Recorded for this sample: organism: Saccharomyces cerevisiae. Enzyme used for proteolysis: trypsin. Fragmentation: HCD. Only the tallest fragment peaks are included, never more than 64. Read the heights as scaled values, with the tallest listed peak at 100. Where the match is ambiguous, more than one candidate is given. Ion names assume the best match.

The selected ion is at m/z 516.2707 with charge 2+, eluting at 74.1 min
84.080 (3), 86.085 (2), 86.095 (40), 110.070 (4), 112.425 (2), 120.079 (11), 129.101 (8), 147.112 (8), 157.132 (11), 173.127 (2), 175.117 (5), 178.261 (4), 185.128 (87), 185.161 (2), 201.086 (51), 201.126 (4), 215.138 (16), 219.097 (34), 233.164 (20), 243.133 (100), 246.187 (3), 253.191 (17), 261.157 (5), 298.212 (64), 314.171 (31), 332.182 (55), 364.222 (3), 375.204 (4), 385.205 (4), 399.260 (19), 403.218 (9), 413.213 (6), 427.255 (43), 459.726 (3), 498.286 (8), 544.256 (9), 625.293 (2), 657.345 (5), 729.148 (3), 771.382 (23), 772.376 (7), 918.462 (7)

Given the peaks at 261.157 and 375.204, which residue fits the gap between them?
The match is asparagine (N): gap 114.047, residue mass 114.043.

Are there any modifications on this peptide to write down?
No modification to report.

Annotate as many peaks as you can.
147.112 [y_1]; 413.213 [y_3]; 544.256 [y_4]; 657.345 [y_5]; 771.382 [y_6]; 918.462 [y_7]; 459.726 [y_7^2+]; 261.157 [b_2]; 375.204 [b_3]; 129.101 [y_1-H2O]; 233.164 [a_2]; 84.080 [Imm-K-NH3]; 86.095 [Imm-L/I]; 110.070 [Imm-H]; 120.079 [Imm-F]

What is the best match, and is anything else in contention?
LFNIMHEK
ID confidence: near certain, 99%
Other possibilities: none

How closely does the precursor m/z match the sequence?
Computed m/z 516.2708, giving -0.1 ppm error.

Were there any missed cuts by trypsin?
None were missed.

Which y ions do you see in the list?
y1, y3, y4, y5, y6 and y7.

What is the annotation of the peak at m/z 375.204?
The peak at m/z 375.204 is assigned to b_3, which represents the first 3 residues (LFN), charge 1+.